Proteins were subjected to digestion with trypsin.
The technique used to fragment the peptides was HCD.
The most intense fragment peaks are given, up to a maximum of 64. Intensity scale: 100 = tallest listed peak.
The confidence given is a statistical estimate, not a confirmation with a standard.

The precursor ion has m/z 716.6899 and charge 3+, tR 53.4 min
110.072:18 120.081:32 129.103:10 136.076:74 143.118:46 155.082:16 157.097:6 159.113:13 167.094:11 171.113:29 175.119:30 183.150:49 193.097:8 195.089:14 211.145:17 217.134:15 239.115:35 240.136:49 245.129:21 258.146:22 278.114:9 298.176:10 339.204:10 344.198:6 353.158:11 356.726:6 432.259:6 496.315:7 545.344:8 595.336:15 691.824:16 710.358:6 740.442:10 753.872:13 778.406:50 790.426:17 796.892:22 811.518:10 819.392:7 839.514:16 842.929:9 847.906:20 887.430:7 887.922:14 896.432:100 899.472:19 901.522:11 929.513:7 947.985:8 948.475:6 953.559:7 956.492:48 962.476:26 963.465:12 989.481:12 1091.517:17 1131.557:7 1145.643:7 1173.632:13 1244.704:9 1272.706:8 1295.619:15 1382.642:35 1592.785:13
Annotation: 175.119 is y1 +R | 595.336 is y4 +TYR | 710.358 is y5 +D | 753.872 is y12(2+) | 819.392 is y13(2+) +M | 847.906 is y14(2+) +G | 896.432 is y15(2+) +P | 989.481 is y17(2+) +SV | 171.113 is b2 +GI | 258.146 is b3 +S | 887.430 is b10 | 887.922 is y15-NH3(2+) | 240.136 is b3-H2O | 339.204 is b4-H2O | 143.118 is a2 | 155.082 is internal PG | 120.081 is immonium F | 136.076 is immonium Y
Call: GISVPGMSASLQYFDTYRR 0.99
Elemental formula: C95H146N26O29S
Calculated monoisotopic mass: 2147.0470 Da
Share of listed intensity explained: 42%
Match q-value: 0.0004
Observed mass: 2147.048 Da